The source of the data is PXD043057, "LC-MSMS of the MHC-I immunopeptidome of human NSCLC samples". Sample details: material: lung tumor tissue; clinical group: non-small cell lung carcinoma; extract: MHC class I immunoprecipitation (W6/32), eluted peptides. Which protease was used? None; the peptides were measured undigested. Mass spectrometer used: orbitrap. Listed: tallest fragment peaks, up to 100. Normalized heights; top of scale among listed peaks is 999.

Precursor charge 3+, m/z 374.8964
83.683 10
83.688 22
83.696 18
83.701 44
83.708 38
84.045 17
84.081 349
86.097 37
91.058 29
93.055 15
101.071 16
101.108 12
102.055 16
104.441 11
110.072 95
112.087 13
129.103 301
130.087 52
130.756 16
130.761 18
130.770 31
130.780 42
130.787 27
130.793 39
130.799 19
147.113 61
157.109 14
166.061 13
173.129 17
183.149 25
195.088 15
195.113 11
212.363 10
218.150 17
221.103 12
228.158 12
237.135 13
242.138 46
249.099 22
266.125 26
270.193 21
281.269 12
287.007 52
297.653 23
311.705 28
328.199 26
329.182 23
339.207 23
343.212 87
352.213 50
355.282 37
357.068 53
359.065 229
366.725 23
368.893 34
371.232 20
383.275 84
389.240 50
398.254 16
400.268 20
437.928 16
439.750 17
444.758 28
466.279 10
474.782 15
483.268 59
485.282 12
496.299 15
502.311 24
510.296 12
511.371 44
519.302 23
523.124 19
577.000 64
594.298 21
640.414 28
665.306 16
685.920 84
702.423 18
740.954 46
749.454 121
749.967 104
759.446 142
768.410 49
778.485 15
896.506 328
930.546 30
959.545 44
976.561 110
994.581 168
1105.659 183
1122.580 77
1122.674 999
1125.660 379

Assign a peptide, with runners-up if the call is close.
- RLLKEHQAK, very high

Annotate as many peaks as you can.
84.045 → immonium E-H2O
84.081 → immonium K-NH3
86.097 → immonium L/I
101.071 → immonium Q
101.108 → immonium K
102.055 → immonium E
110.072 → immonium H
112.087 → immonium R-NH3
129.103 → y1-H2O
130.087 → y1-NH3
147.113 → y1
218.150 → y2
242.138 → y4++
270.193 → b2
297.653 → y5-H2O++
311.705 → b5-H2O++
328.199 → y3-H2O
329.182 → y3-NH3
355.282 → a3
368.893 → precursor-H2O+++
383.275 → b3
389.240 → b6++
444.758 → b7-NH3++
474.782 → y8-H2O++
483.268 → y4
511.371 → b4
594.298 → y5-H2O
640.414 → b5
959.545 → b8-NH3
976.561 → b8
1122.674 → precursor
Probable second peptide in the scan: KVHGSLARAGK (3+), giving y5 502.311, y7 702.423, y8 759.446, y9 896.506